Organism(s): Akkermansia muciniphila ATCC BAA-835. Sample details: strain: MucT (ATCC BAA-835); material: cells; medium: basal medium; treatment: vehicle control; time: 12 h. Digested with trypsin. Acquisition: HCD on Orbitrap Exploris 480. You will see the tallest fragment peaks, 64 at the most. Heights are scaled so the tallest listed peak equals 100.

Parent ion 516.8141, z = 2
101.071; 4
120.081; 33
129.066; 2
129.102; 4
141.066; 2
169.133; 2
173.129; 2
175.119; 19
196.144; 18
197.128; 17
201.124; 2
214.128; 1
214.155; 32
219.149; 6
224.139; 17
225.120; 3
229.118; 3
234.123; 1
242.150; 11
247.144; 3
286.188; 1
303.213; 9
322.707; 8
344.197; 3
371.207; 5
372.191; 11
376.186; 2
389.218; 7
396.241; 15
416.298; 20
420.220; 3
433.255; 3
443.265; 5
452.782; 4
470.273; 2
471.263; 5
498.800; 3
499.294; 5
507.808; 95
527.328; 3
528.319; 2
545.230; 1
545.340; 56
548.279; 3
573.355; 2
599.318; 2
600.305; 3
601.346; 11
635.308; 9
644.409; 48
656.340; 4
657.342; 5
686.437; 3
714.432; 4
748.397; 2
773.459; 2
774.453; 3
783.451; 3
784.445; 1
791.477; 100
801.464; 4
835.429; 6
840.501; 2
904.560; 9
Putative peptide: QLFVELKR
Probability correct: 0.99
Mods: none; Molecular formula: C48H81N13O12; Error: +0.9 ppm; Matched intensity: 80%; Backbone bonds with an ion: 7 of 7; Source protein: Tetratricopeptide TPR_2 repeat protein (Amuc_0544, B2UP12); Protein's organism: Akkermansia muciniphila; Measured neutral mass: 1031.614 Da
Identified fragments: 101.07 = a1 | 120.08 = F immonium | 175.12 = y1 | 201.12 = int VE-CO | 214.16 = a2 | 219.15 = int FV-CO | 224.14 = b2-H2O | 229.12 = int VE | 242.15 = b2 | 247.14 = int FV | 286.19 = y2-NH3 | 303.21 = y2 | 322.71 = y5^2+ | 371.21 = b3-H2O | 372.19 = b3-NH3 | 376.19 = int FVE | 389.22 = b3 | 396.24 = y6^2+ | 416.30 = y3 | 452.78 = y7^2+ | 470.27 = b4-H2O | 471.26 = b4-NH3 | 507.81 = prec-H2O^2+ | 527.33 = y4-H2O | 545.34 = y4 | 599.32 = b5-H2O | 600.31 = b5-NH3 | 644.41 = y5 | 773.46 = y6-H2O | 774.45 = y6-NH3 | 791.48 = y6 | 840.50 = b7-H2O | 904.56 = y7
Likely co-fragmented peptide: RIYPAISLSQSGTR (3+), giving 420.22 = y4 | 433.26 = b3 | 548.28 = y5 | 601.35 = b5 | 635.31 = y6 | 714.43 = b6 | 748.40 = y7 | 801.46 = b7 | 835.43 = y8